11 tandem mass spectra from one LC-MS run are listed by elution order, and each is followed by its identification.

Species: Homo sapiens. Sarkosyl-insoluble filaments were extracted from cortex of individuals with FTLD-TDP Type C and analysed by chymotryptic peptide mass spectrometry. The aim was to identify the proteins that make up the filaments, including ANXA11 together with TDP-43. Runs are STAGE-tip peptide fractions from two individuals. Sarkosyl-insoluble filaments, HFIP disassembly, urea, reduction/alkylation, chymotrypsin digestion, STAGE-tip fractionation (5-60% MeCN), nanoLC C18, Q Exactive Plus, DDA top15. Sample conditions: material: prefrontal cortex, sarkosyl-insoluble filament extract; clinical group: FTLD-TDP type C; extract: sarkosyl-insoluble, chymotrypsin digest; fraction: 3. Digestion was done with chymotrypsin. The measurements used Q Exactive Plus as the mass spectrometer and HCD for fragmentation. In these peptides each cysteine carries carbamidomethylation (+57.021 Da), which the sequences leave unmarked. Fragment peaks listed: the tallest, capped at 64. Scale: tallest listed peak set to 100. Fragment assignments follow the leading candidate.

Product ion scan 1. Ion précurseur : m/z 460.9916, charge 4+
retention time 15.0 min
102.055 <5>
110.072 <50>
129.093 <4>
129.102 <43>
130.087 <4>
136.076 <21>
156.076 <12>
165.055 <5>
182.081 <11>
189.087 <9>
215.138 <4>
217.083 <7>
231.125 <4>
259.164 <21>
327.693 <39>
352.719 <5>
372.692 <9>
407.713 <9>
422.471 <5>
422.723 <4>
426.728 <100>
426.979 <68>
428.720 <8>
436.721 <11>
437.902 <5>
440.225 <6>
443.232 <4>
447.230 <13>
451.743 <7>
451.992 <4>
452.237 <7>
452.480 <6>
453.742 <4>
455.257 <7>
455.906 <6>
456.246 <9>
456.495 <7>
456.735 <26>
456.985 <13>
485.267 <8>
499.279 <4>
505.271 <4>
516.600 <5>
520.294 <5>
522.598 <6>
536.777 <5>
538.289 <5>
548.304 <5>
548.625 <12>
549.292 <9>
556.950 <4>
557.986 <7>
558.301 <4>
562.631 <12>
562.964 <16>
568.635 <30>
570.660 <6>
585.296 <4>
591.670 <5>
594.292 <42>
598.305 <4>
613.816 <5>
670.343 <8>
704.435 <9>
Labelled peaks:
E immonium 102.055
H immonium 110.072
y1 156.076
y5^2 327.693
b7^2 372.692
y14^4 407.713
y7^2 428.720
b8^2 436.721
precursor-H2O^4 456.495
precursor-NH3^4 456.735
precursor-NH3^4 isotope 456.985
y8^2 485.267
b10^2 536.777
y9^2 549.292
b15^3 562.631
b15^3 isotope 562.964
b11^2 594.292
b6-NH3 598.305
y10^2 613.816
Hits:
#1 GRSRSAEQISDSVRRH, 90%
Cleavages seen: 8 of 15; Source protein: Protein SCO2 homolog, mitochondrial (SCO2, O43819)

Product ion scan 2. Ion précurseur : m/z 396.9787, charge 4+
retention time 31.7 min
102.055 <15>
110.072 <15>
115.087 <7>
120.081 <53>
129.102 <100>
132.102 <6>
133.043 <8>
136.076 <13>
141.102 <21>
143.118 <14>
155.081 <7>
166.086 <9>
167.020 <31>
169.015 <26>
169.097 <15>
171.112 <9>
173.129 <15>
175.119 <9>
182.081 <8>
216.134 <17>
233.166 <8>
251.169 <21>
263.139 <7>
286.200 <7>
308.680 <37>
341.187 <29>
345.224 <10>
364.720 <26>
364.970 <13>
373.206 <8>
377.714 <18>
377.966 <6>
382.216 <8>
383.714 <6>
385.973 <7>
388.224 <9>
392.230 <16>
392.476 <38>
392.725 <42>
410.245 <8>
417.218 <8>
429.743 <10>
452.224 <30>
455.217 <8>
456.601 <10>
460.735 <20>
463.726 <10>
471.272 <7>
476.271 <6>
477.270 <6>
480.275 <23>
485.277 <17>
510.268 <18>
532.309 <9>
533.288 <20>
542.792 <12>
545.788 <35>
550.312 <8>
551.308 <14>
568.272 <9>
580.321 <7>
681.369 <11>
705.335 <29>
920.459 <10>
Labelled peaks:
a1 102.055
y1 175.119
y4^2 251.169
y5^2 308.680
y3 345.224
y12^4 364.720
y12^4 isotope 364.970
y6^2 373.206
precursor-H2O^4 392.476
precursor-NH3^4 392.725
y10^3 410.245
y7^2 429.743
b8-H2O^2 476.271
y8^2 480.275
b8^2 485.277
b9^2 542.792
Hits:
#1 EARLRTLEDRGIR, 99%
Cleavages seen: 9 of 12; Source protein: Nucleolar protein 58 (NOP58, Q9Y2X3)

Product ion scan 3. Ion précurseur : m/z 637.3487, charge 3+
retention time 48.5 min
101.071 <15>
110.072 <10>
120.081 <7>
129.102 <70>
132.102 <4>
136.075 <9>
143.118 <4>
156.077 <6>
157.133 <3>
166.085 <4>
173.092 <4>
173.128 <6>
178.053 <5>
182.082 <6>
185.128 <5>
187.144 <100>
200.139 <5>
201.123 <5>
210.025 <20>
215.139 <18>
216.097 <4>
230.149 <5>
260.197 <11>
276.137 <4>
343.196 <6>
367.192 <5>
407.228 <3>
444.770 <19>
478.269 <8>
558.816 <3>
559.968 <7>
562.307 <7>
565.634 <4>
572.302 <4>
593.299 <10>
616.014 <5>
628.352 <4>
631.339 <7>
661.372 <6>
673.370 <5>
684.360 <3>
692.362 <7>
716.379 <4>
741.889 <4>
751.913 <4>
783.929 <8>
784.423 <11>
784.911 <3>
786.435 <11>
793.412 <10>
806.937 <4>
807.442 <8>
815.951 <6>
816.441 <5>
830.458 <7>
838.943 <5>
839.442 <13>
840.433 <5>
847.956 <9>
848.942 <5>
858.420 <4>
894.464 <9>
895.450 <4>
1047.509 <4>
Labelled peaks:
Q immonium 101.071
y1 132.102
internal-SL-CO 173.128
a2 187.144
internal-SL 201.123
b2 215.139
internal-QS 216.097
internal-TK 230.149
y2 260.197
internal-M[Oxidation]K 276.137
b3 343.196
y3 407.228
y4 478.269
b10^2 558.816
y10^2 562.307
y15^3 565.634
y5 593.299
precursor-NH3^3 631.339
y6 692.362
b13^2 716.379
b14^2 751.913
y14^2 783.929
y14^2 isotope 784.423
b7 786.435
y7 793.412
y15-CH4SO^2 815.951
y8-CH4SO 830.458
y15-H2O^2 838.943
y15-NH3^2 839.442
y15^2 847.956
y8 894.464
Hits:
#1 TIQSLKDTKTTVDAM[Oxidation]KL via the M+1 peak, 99%
Cleavages seen: 11 of 16; Source protein: Charged multivesicular body protein 5 (CHMP5, Q9NZZ3)

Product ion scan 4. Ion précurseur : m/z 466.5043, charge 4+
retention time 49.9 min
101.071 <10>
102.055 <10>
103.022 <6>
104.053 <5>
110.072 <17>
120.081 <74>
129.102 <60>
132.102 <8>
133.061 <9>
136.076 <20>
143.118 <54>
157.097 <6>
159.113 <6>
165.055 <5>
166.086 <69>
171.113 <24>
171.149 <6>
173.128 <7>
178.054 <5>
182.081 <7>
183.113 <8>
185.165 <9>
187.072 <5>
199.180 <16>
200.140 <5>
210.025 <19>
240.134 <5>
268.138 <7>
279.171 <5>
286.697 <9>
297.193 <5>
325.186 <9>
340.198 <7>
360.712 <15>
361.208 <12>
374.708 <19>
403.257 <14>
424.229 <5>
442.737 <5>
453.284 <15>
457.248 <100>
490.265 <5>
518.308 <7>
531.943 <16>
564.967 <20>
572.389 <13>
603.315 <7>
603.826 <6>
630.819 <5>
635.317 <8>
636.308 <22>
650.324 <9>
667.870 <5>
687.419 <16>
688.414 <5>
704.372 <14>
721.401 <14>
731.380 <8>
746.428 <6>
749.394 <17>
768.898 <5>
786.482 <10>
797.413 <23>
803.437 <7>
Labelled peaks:
Q immonium 101.071
E immonium 102.055
y1 132.102
Y immonium 136.076
a2 143.118
b2 171.113
y5^2 286.697
internal-N[Deamidated]GKR 457.248
y14^3 531.943
y15^3 564.967
y5 572.389
y10^2 603.826
y11^2 667.870
y6 687.419
y13^2 768.898
y7 786.482
y14^2 797.413
Hits:
#1 AVVGSDKEYQVN[Deamidated]GKRVL, 99%
Cleavages seen: 9 of 16; Source protein: Neuronal-specific septin-3 (SEPTIN3, Q9UH03)

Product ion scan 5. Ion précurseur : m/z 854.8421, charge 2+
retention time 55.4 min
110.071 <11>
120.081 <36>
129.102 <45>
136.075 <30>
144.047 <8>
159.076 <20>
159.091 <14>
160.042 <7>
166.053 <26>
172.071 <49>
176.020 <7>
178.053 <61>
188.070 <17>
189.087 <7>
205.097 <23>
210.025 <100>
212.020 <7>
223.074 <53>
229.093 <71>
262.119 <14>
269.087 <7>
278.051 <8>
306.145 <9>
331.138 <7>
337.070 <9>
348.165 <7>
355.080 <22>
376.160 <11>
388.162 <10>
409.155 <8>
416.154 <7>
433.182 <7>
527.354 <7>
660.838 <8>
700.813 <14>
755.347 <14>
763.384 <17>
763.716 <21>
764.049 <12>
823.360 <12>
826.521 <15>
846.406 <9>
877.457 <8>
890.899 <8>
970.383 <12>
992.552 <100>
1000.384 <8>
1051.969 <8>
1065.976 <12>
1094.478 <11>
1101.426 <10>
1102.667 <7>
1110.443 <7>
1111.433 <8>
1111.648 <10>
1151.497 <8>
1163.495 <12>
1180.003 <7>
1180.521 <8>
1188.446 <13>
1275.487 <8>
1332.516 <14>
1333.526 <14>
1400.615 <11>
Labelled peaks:
F immonium 120.081
y2-CH4SO 159.076
W immonium 159.091
y1 166.053
b2 172.071
y2 223.074
b3 229.093
internal-GGF 262.119
internal-SGW 331.138
a4 348.165
b4 376.160
internal-SGWG 388.162
y3 409.155
b5-NH3 416.154
b5 433.182
y9 970.383
y10 1101.426
y12 1275.487
y13 1332.516
y13 isotope 1333.526
Hits:
#1 NGGFGSSMDSKSSGWGM[Oxidation] via the M+1 peak, 99%
Cleavages seen: 9 of 16; Source protein: TAR DNA-binding protein 43 (TARDBP, Q13148)

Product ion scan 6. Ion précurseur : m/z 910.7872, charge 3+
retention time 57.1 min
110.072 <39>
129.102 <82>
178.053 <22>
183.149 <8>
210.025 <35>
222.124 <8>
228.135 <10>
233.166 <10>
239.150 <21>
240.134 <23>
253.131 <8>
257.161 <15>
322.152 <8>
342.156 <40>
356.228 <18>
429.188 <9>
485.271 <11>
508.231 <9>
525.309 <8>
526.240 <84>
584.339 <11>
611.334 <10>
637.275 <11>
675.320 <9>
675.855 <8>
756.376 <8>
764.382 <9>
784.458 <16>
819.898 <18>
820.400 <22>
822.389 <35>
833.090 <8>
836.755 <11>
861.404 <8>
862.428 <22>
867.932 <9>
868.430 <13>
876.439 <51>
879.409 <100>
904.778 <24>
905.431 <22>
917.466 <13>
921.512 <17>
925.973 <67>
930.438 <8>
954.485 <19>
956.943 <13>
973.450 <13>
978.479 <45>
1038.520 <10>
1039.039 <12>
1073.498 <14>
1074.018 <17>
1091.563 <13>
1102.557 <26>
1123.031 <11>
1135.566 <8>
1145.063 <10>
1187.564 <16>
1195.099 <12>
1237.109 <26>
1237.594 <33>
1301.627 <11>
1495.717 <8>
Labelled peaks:
H immonium 110.072
internal-QV 228.135
b2-H2O 239.150
b2-NH3 240.134
b2 257.161
internal-PSH 322.152
y2 342.156
b3 356.228
y3 429.188
b4 485.271
y4-H2O 508.231
b9^2 525.309
y4 526.240
b5 584.339
b11^2 611.334
y5-NH3 637.275
b12^2 675.855
b7 784.458
b14^2 819.898
b14^2 isotope 820.400
y7 822.389
y8-H2O 861.404
b15-NH3^2 867.932
b15-NH3^2 isotope 868.430
b15^2 876.439
y8 879.409
precursor-NH3^3 904.778
b16-NH3^2 917.466
b8 921.512
b16^2 925.973
b17^2 954.485
y17^2 973.450
y9 978.479
b19^2 1038.520
y10 1091.563
b20^2 1102.557
y21^2 1187.564
y22^2 1237.109
Hits:
#1 KQVEVTVHKGDECQLVGPAQPSHW via the M+1 peak, 99%
Cleavages seen: 17 of 23; Source protein: Plectin (PLEC, Q15149)

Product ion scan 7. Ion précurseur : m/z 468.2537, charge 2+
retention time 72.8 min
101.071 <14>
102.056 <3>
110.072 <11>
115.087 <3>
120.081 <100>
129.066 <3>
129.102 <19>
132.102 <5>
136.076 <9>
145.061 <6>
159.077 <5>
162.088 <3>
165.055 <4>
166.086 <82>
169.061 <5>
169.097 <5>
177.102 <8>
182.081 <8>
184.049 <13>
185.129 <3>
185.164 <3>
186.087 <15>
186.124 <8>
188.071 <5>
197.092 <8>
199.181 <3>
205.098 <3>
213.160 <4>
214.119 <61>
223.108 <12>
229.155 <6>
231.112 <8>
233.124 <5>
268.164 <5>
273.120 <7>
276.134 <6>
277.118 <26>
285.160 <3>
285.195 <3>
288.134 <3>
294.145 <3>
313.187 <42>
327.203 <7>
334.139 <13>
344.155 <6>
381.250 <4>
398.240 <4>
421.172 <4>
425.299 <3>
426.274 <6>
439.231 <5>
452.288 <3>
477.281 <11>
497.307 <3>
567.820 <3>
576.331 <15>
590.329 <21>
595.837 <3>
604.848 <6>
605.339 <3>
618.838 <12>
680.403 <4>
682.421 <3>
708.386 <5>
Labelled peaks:
Q immonium 101.071
F immonium 120.081
internal-SG 145.061
internal-AS 159.077
y1 166.086
internal-IA 185.129
internal-VI-CO 185.164
internal-GQ 186.087
a2 186.124
b2-NH3 197.092
internal-VI 213.160
b2 214.119
internal-SGQ 273.120
y2-H2O 276.134
y2-NH3 277.118
a3 285.195
y2 294.145
b3 313.187
internal-NVI 327.203
y3-NH3 334.139
internal-ASGQ 344.155
internal-NVIA 398.240
y4-NH3 421.172
b4 426.274
b5 497.307
Hits:
#1 VNVIASGQF via the M+1 peak, 99%
Cleavages seen: 6 of 8

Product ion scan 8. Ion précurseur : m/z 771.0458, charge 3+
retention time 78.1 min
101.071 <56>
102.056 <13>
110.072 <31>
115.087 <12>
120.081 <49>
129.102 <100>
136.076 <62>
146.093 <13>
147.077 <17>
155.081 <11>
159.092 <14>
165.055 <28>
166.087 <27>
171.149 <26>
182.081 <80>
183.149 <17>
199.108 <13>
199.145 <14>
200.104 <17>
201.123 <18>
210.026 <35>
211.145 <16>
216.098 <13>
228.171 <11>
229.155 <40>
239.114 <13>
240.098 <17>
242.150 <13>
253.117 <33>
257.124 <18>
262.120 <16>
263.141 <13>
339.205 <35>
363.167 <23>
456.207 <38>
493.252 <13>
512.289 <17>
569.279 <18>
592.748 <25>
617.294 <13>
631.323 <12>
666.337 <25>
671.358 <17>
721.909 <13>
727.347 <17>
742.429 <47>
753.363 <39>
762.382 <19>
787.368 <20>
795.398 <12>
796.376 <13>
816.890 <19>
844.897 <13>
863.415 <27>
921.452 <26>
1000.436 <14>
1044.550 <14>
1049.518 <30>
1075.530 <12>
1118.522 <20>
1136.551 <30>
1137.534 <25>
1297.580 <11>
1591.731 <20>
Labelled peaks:
Q immonium 101.071
H immonium 110.072
Y immonium 136.076
y1 182.081
y2 253.117
y3-H2O 363.167
internal-PTAAD 456.207
b5 493.252
b12^2 617.294
b7 753.363
b16-H2O^2 787.368
b16^2 796.376
b17^2 844.897
b9 921.452
b10 1049.518
b11-H2O 1118.522
b11 1136.551
b16 1591.731
Hits:
#1 ANGIHPYPAQSPTAADPLQQAY via the M+1 peak, 90%
Cleavages seen: 10 of 21; Source protein: CUGBP Elav-like family member 4 (CELF4, Q9BZC1)

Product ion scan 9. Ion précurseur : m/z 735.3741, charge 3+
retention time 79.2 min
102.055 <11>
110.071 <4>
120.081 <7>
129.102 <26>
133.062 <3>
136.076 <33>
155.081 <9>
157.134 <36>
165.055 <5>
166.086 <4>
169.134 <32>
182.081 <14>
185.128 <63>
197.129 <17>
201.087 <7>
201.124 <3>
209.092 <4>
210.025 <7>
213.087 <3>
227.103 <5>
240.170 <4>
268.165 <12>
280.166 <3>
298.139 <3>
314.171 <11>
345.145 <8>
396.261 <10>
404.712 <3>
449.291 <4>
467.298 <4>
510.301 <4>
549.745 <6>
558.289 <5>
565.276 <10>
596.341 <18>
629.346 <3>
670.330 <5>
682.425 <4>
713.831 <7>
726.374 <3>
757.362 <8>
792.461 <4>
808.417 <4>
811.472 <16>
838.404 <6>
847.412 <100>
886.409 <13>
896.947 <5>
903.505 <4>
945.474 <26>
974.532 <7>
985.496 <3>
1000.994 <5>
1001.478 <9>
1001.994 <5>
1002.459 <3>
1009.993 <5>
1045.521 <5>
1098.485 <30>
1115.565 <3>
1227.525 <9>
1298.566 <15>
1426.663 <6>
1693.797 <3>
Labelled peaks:
E immonium 102.055
F immonium 120.081
Y immonium 136.076
internal-PG 155.081
a2 157.134
y1 166.086
internal-PV-CO 169.134
b2 185.128
internal-PV 197.129
internal-AE 201.087
internal-EP-H2O 209.092
internal-PD 213.087
internal-EP 227.103
internal-PGI 268.165
internal-AEP 298.139
b3 314.171
internal-PGIK 396.261
internal-PGIKA 467.298
y9^2 549.745
internal-PGIKAE 596.341
y5 670.330
y12^2 713.831
y6 757.362
y15-H2O^2 838.404
y15^2 847.412
y7 886.409
y16^2 896.947
y17^2 945.474
y18-H2O^2 1000.994
y18-NH3^2 1001.478
y18^2 1009.993
y19^2 1045.521
y9 1098.485
y10 1227.525
y11 1298.566
y12 1426.663
Hits:
#1 LAEPVPGIKAEPDESNARYF via the M+1 peak, 99%
Cleavages seen: 13 of 19

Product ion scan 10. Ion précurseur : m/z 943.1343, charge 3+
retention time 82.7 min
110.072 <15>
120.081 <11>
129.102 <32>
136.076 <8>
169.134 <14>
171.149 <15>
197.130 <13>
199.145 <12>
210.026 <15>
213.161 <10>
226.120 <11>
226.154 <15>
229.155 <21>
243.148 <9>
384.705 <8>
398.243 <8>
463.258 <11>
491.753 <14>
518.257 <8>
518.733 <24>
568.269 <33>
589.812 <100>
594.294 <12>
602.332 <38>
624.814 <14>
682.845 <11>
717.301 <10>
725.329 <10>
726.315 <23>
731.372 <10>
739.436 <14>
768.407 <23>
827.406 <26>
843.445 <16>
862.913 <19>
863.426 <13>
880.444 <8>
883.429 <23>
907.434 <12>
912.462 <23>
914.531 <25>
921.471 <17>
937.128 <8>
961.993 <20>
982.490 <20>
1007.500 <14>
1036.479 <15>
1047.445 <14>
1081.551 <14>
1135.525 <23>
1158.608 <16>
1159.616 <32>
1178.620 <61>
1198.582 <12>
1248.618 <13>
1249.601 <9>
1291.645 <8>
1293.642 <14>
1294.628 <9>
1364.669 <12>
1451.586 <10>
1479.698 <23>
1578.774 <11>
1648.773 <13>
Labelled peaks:
Y immonium 136.076
internal-PV-CO 169.134
internal-VV-CO 171.149
internal-PV 197.130
internal-VV 199.145
internal-VL 213.161
y6^2 384.705
y8^2 491.753
b5 518.257
b9^2 518.733
b10^2 568.269
y10^2 589.812
b11^2 624.814
y12^2 682.845
y6 768.407
y7 883.429
b8 907.434
precursor-CH4SO^3 921.471
precursor-NH3^3 937.128
y8 982.490
b9 1036.479
y9 1081.551
b10 1135.525
y10 1178.620
y21^2 1198.582
b11 1248.618
y11 1293.642
y12 1364.669
y13 1479.698
y14 1578.774
b15 1648.773
Hits:
#1 TSNKSM[Oxidation]EIEVLVDADPVVDSSQKRY via the M+1 peak, 99%
Cleavages seen: 14 of 24; Source protein: Cytosolic acyl coenzyme A thioester hydrolase (ACOT7, O00154)

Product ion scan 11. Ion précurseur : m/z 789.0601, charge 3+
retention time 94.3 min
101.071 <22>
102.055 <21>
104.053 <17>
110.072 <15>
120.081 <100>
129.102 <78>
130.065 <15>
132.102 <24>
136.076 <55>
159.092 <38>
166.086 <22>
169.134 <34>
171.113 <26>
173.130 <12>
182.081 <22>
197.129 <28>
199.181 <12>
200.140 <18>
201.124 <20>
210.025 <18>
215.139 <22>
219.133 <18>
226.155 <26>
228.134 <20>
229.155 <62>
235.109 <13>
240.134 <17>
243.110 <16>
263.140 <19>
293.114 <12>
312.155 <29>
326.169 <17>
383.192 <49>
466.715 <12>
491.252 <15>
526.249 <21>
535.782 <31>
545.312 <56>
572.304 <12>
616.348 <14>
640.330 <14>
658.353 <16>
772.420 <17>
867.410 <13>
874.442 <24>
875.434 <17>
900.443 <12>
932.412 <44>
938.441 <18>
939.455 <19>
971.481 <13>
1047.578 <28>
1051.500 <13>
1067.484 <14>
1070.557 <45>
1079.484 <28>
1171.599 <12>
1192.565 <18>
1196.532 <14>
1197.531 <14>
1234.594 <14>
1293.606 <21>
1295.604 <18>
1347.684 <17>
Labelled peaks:
E immonium 102.055
M immonium 104.053
F immonium 120.081
y1 132.102
Y immonium 136.076
y2 263.140
internal-PVE 326.169
b8^2 466.715
internal-EFLT 491.252
internal-PVEEA 526.249
y10^2 535.782
y5 545.312
y6 616.348
y8 874.442
b8 932.412
y10 1070.557
b9 1079.484
y11 1171.599
b10 1192.565
b11 1293.606
Hits:
#1 GPRAEEYEFLTPVEEAPKGML via the M+2 peak, 90%
Cleavages seen: 9 of 20; Source protein: Rho GDP-dissociation inhibitor 1 (ARHGDIA, P52565)